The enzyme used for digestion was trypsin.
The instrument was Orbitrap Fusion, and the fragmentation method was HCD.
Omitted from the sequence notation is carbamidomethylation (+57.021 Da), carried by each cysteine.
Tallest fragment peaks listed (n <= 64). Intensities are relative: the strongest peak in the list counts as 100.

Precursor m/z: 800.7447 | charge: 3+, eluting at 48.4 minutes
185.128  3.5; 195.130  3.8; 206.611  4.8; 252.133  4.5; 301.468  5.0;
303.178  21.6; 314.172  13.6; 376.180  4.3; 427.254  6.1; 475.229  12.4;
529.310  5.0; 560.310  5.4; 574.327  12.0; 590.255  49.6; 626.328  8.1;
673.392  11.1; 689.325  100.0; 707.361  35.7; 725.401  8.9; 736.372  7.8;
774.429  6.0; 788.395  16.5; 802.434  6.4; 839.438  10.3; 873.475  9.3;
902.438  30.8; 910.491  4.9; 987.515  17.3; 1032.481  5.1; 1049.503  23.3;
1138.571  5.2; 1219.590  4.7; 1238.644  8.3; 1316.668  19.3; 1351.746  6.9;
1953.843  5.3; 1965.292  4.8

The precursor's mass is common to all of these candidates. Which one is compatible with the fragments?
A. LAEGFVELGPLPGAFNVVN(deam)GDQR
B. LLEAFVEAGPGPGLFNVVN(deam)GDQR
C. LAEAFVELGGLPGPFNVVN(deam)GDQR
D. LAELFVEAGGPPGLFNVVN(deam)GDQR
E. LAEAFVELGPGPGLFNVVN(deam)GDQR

Option D, LAELFVEAGGPPGLFNVVN(deam)GDQR.

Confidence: 99%
Assigned peaks:
* 689.33 = y6
* 590.26 = y5
* 707.36 = y13++
* 902.44 = y8
* 1049.50 = y9
* 303.18 = y2
* 1316.67 = y12
* 987.52 = b10
* 788.40 = y7
* 314.17 = b3
* 475.23 = y4
* 574.33 = b5
* 673.39 = b6
* 873.48 = b8
* 1238.64 = b13
* 626.33 = int(PPGLFN)
* 1351.75 = b14
* 802.43 = b7
* 427.25 = b4
* 1032.48 = y9-NH3
* 1219.59 = y11
* 252.13 = int(GPP)
* 185.13 = b2